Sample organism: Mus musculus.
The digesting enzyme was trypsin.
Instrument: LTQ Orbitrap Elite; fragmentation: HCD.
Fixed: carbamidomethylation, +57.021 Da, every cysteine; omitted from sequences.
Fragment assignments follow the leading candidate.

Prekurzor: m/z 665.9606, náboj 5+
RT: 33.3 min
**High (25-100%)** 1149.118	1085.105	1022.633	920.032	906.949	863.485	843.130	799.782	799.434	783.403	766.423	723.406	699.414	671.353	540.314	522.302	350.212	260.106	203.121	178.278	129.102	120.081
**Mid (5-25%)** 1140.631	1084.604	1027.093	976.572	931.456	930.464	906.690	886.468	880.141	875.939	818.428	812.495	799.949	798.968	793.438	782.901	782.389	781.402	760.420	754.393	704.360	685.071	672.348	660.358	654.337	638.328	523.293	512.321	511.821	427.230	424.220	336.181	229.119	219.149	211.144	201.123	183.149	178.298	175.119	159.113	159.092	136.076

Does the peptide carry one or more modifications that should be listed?
No, there is none to report.

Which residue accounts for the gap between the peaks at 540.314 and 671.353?
Subtraction gives 131.039, which matches the residue mass of methionine (M) (131.040).

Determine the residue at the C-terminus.
Arginine, written R.

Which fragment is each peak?
y1	175.12
internal PL-CO	183.15
internal VE-CO	201.12
internal PL	211.14
internal VE	229.12
internal MQ	260.11
y6++	350.21
b5-NH3	424.22
y9++	511.82
a6	512.32
b6-H2O	522.30
b6-NH3	523.29
b6	540.31
b7	671.35
y18+++	685.07
y6	699.41
y19+++	723.41
y20+++	766.42
b8-H2O	781.40
b8-NH3	782.39
y14++	798.97
y7	812.50
y22+++	843.13
y15++	863.49
y16++	920.03
b9	930.46
y17++	976.57
y9	1022.63
y18++	1027.09
y19++	1084.60
y19++ 13C	1085.11
y20-NH3++	1140.63
y20++	1149.12

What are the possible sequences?
QAALGVMQMVEDTLIEHAHTKPLLPSQLVR - 0.99

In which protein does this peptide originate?
Insulin-degrading enzyme (Ide, Q9JHR7), residues 736 to 765.

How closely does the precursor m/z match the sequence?
Taking 665.9610 as the calculated m/z, the error equals -0.6 ppm.

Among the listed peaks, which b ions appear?
b6, b7 and b9.

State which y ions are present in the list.
y1, y6, y7, y9, y14, y15, y16, y17, y18, y19, y20 and y22.